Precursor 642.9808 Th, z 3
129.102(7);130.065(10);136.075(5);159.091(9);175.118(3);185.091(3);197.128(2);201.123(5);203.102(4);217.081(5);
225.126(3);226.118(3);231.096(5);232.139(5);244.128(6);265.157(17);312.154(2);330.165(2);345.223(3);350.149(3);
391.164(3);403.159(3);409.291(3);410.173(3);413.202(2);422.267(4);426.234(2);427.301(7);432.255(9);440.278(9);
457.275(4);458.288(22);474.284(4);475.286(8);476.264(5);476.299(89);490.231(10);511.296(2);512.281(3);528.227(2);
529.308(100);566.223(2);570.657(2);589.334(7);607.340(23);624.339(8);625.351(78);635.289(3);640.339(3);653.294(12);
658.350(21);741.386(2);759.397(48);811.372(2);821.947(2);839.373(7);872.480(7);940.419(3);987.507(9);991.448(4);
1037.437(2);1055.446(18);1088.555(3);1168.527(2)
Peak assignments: {"y5": 529.308, "y7": 759.397, "y6": 658.350, "b8": 1055.446, "y5++": 265.157, "b5": 653.294, "b4": 490.231, "y4": 432.255, "imm W": 159.091, "y9": 987.507, "y8": 872.480, "b6": 839.373, "b2": 244.128, "int(SI)": 201.123, "y2": 232.139, "imm Y": 136.075, "int(TE)": 231.096, "int(TD)": 217.081, "int(TE-CO)": 203.102, "b8-CH4SO": 991.448, "y6-H2O": 640.339, "b7": 940.419, "b10++": 635.289, "y3": 345.223, "int(WTD)": 403.159, "int(YW)": 350.149, "y10": 1088.555, "y5-NH3": 512.281, "b3": 391.164, "int(M[+15.9949]VY)": 410.173, "y1": 175.118, "b2-H2O": 226.118, "int(PS)": 185.091, "int(TDI-H2O)": 312.154, "int(TDI)": 330.165, "b9": 1168.527, "int(YWTD)": 566.223, "y5-H2O": 511.296, "y7-H2O": 741.386, "b8++": 528.227, "b8-H2O": 1037.437, "b4-CH4SO": 426.234, "a6": 811.372}
Candidates, best first:
  DKM[+15.9949]VYWTDITEPSIGR: confident, 99%
Modified residues: oxidation on M3; Formula: C85H131N21O28S; Monoisotopic mass: 1925.9193 Da; Precursor error: +0.7 ppm; Bonds covered: 14 of 15; Observed mass: 1925.921 Da; Residues whose order the peaks leave open: D1-K2

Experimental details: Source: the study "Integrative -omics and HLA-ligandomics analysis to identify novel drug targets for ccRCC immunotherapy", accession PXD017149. This sample is of Homo sapiens origin. No digest: the peptides were measured without adding a protease. Acquisition: HCD on LTQ Orbitrap.